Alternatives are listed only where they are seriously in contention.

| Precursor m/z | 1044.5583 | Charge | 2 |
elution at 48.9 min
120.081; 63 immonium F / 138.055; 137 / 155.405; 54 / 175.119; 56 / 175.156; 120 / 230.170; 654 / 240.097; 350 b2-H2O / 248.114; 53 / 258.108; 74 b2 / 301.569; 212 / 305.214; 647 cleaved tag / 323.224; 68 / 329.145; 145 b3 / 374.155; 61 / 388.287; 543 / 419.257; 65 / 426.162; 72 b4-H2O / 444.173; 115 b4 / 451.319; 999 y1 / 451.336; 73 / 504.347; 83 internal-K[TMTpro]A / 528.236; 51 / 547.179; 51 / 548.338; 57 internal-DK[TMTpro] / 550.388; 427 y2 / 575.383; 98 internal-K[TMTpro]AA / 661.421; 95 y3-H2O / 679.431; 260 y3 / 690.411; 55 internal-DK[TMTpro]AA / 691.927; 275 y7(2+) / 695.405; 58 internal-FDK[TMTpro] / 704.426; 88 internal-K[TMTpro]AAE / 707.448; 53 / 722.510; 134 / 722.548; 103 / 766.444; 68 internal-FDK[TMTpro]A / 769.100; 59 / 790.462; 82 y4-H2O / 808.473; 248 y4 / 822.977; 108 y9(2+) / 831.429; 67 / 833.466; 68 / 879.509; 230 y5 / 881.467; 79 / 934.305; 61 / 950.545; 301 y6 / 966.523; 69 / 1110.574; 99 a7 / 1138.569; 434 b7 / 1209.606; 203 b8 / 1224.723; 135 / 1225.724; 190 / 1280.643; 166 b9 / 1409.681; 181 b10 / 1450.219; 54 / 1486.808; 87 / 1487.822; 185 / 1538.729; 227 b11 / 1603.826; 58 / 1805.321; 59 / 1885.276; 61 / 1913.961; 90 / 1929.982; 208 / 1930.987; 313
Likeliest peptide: [Acetyl]-SQADFDK[TMTpro]AAEEVK[TMTpro] (confidence 0.99)
Calculated mass: 2087.1032 Da
Precursor mass error: -0.5 ppm
Matched intensity: 59%
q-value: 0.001
Organism: Rattus norvegicus
Precursor neutral mass: 2087.102 Da

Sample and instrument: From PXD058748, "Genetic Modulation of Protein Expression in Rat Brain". The material is from Rattus norvegicus. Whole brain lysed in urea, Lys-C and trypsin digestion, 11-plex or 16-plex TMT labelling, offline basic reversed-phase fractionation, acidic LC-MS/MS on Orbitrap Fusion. Conditions of this sample: material: whole brain. Digestion protease: trypsin. Spectra were recorded on Orbitrap Fusion using HCD fragmentation.